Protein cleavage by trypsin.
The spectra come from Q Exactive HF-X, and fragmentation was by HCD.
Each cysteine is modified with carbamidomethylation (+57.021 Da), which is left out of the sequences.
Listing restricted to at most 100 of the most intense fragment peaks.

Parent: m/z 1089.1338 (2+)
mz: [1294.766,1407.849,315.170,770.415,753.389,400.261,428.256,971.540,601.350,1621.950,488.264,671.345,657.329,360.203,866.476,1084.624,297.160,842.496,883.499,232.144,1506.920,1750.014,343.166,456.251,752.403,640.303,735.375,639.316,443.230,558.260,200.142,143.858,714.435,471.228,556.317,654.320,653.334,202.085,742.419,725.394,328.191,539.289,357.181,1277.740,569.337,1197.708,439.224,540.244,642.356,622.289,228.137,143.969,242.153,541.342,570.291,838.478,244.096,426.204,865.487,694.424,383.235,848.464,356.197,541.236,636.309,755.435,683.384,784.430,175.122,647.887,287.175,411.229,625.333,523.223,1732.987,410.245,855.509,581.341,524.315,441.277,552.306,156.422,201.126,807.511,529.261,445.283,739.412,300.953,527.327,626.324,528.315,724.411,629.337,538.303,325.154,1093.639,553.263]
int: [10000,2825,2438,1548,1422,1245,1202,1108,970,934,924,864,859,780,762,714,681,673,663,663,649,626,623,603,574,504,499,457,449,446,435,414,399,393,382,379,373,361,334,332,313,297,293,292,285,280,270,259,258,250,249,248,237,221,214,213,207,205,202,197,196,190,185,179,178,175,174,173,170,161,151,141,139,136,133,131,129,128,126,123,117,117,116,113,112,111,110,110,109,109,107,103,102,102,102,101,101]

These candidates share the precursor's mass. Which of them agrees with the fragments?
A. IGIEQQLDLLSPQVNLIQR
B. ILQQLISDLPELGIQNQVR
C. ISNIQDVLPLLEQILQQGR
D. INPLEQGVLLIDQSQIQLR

C
The matched b and y ions number 1 for A, 1 for B, 24 for C and 3 for D.

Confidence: 99%
Annotated peaks: y_1 (175.122); y_2 (232.144); y_3 (360.203); y_4 (488.264); y_5 (601.350); y_6 (714.435); y_7 (842.496); y_8 (971.540); y_9 (1084.624); y_10 (1197.708); y_11 (1294.766); y_11++ (647.887); y_12 (1407.849); y_13 (1506.920); y_14 (1621.950); y_15 (1750.014); b_2 (201.126); b_3 (315.170); b_4 (428.256); b_5 (556.317); b_6 (671.345); b_7 (770.415); b_8 (883.499); b_10 (1093.639); y_11-NH3 (1277.740); y_15-NH3 (1732.987); b_3-H2O (297.160); b_4-H2O (410.245); b_4-NH3 (411.229); b_5-H2O (538.303); b_5-NH3 (539.289); b_6-H2O (653.334); b_6-NH3 (654.320); b_7-H2O (752.403); b_7-NH3 (753.389); b_8-H2O (865.487); b_8-NH3 (866.476); a_3 (287.175); a_4 (400.261); a_7 (742.419); a_8 (855.509); int(NI-CO) (200.142); int(SN) (202.085); int(NI) (228.137); int(IQ) (242.153); int(QD) (244.096); int(DVL) (328.191); int(QDV) (343.166); int(NIQ) (356.197); int(IQD) (357.181); int(SNIQ) (443.230); int(IQDV) (456.251); int(NIQD) (471.228); int(PLLEQ) (581.341); int(PLLEQI) (694.424)